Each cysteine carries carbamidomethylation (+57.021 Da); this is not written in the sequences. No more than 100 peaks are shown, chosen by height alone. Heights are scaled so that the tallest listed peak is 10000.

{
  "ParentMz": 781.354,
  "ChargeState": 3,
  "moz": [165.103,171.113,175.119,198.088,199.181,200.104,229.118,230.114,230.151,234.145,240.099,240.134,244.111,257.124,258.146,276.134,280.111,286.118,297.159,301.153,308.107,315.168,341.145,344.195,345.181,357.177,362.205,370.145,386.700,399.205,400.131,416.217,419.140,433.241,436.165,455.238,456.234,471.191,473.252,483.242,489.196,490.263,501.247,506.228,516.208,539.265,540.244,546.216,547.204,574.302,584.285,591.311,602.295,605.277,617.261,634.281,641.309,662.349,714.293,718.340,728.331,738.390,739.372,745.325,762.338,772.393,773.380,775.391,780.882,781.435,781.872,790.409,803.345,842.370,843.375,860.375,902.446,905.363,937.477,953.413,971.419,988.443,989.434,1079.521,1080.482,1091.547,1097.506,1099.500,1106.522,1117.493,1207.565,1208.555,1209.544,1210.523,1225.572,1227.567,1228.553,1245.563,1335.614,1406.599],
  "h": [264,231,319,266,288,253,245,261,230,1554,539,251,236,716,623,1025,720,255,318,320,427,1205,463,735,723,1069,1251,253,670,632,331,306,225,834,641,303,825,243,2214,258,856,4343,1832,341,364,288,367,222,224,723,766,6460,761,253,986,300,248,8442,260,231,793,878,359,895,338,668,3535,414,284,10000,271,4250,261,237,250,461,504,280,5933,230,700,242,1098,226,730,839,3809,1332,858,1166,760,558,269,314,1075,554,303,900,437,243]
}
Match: SGIGWTGSGGEQQCFQATGAQSK
Confidence in the match: 0.99
Could also be: -
Bonds covered: 17 of 22; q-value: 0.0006; Observed mass: 2341.040 Da
Labelled peaks:
| m/z | ion |
|---|---|
| 171.113 | internal-GI |
| 200.104 | internal-QA |
| 230.114 | internal-ATG |
| 230.151 | a3 |
| 234.145 | y2 |
| 240.134 | b3-H2O |
| 244.111 | internal-GW |
| 257.124 | internal-QQ |
| 258.146 | b3 |
| 276.134 | internal-FQ |
| 280.111 | internal-CF-CO |
| 297.159 | b4-H2O |
| 301.153 | internal-QAT |
| 308.107 | internal-CF |
| 315.168 | b4 |
| 344.195 | y3-H2O |
| 345.181 | y3-NH3 |
| 362.205 | y3 |
| 386.700 | y8-H2O^2 |
| 416.217 | y4-NH3 |
| 433.241 | y4 |
| 436.165 | internal-QCF |
| 473.252 | a5 |
| 490.263 | y5 |
| 501.247 | b5 |
| 574.302 | a6 |
| 584.285 | b6-H2O |
| 591.311 | y6 |
| 602.295 | b6 |
| 641.309 | b7-H2O |
| 662.349 | y7 |
| 728.331 | b8-H2O |
| 772.393 | y8-H2O |
| 773.380 | y8-NH3 |
| 790.409 | y8 |
| 842.370 | y16^2 |
| 937.477 | y9 |
| 971.419 | b11-H2O |
| 989.434 | b11 |
| 1080.482 | y10-NH3 |
| 1097.506 | y10 |
| 1099.500 | y21^2 |
| 1117.493 | b12 |
| 1207.565 | y11-H2O |
| 1225.572 | y11 |
| 1245.563 | b13 |
| 1335.614 | y12-H2O |

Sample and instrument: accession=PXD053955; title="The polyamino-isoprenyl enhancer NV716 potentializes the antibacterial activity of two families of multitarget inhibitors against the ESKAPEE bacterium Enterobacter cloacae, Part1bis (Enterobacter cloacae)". Derived from Enterobacter cloacae. Experimental condition: strain: ATCC 23355; material: cell lysate; extract: streptavidin enrichment of click-labelled proteins. Proteins were subjected to digestion with trypsin. MS used: Q Exactive Plus. These are deconvoluted peaks, so an ion of higher charge, the precursor included, can appear at its 1+ m/z.